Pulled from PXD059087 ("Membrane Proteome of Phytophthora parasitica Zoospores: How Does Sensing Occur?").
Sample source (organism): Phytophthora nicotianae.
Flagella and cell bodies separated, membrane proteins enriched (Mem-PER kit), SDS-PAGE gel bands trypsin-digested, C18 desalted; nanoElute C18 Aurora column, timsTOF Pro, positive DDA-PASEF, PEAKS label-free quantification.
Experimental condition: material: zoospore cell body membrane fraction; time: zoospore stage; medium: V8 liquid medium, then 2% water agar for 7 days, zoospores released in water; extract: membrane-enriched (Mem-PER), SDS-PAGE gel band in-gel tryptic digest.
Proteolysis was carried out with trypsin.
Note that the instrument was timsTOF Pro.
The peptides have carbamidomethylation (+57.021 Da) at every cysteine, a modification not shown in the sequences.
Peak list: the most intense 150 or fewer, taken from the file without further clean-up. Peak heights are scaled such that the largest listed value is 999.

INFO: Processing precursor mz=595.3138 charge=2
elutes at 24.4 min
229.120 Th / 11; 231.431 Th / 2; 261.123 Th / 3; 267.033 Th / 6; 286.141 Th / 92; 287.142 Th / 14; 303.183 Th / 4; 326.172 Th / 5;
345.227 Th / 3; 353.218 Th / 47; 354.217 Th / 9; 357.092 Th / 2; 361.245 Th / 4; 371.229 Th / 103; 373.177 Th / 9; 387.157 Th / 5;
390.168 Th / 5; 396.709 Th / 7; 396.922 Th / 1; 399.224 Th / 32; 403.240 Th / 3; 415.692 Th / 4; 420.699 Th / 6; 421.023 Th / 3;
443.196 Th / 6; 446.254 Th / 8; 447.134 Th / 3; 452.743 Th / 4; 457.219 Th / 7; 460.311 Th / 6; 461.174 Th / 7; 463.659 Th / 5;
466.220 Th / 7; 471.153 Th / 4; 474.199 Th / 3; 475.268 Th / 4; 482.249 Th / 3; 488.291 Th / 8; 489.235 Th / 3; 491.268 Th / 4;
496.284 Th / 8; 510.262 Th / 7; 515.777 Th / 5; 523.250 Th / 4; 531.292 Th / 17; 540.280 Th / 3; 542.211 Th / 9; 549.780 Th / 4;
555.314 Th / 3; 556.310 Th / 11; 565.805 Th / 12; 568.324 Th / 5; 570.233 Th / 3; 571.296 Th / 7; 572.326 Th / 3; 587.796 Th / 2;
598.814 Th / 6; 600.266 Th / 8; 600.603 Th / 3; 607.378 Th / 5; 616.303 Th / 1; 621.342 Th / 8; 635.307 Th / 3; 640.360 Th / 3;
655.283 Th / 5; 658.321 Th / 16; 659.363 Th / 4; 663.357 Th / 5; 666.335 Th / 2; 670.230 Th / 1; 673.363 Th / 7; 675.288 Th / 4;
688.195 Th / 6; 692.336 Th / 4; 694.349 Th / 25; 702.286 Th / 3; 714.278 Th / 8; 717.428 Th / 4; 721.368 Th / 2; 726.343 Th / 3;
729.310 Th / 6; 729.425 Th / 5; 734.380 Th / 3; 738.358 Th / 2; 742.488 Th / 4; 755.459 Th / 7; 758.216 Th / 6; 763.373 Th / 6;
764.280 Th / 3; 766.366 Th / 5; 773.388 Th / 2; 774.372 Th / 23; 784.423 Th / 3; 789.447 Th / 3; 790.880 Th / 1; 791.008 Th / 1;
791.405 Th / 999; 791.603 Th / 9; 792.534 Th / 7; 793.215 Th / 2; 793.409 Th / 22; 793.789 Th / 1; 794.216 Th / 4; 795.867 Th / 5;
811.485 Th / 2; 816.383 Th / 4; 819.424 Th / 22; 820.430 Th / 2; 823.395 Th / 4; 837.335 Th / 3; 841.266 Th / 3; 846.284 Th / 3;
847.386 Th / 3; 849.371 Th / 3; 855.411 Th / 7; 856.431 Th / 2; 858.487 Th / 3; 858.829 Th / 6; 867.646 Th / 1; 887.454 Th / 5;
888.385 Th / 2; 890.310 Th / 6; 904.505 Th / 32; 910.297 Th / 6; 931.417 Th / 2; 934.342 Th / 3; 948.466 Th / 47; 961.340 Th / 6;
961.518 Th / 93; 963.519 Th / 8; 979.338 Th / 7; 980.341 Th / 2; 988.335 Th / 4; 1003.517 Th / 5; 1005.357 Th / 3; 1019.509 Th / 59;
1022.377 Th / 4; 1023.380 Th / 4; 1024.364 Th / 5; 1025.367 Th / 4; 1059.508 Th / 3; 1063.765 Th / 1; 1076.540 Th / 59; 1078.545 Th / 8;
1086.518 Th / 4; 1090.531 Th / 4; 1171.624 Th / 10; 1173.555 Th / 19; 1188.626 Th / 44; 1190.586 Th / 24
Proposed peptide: IDGLPYEVQR (confident)
Calculated mass: 1188.6139 Da; Precursor error: -0.7 ppm; Explained intensity: 65%; Backbone bonds with an ion: 7 of 9; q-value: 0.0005; Residues whose order the peaks leave open: E7-V8, Q9-R10
Assigned peaks: 791.405: y6; 371.229: a4; 961.518: y8; 286.141: b3; 1076.540: y9; 904.505: y7; 399.224: b4; 694.349: y5; 774.372: y6-NH3; 531.292: y4; 287.142: b3 13C; 229.120: b2; 496.284: b5; 390.168: PYE internal; 887.454: b8; 452.743: y7++; 303.183: y2; 489.235: PYEV internal; 261.123: PY internal; 1059.508: y9-NH3; 773.388: y6-H2O